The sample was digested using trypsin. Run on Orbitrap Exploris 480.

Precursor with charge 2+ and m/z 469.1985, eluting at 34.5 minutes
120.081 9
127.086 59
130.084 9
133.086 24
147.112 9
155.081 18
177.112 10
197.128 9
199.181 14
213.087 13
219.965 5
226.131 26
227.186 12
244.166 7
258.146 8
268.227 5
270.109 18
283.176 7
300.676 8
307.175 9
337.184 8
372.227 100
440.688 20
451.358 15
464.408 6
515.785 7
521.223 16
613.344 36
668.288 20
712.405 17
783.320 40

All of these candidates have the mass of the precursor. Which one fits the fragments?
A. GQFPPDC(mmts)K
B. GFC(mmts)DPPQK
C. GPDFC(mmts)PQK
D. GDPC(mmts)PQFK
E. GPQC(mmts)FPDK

GPDFC(mmts)PQK, option C. Matched fragment ions of the b and y series: 2 for A, 3 for B, 8 for C, 4 for D and 4 for E.

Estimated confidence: confident
Peak assignments:
120.08 F immonium
127.09 a2
130.08 y1-NH3
147.11 y1
155.08 b2
213.09 int(PD)
258.15 y2-NH3
270.11 b3
372.23 y3
440.69 y7²⁺
521.22 y4
668.29 y5
783.32 y6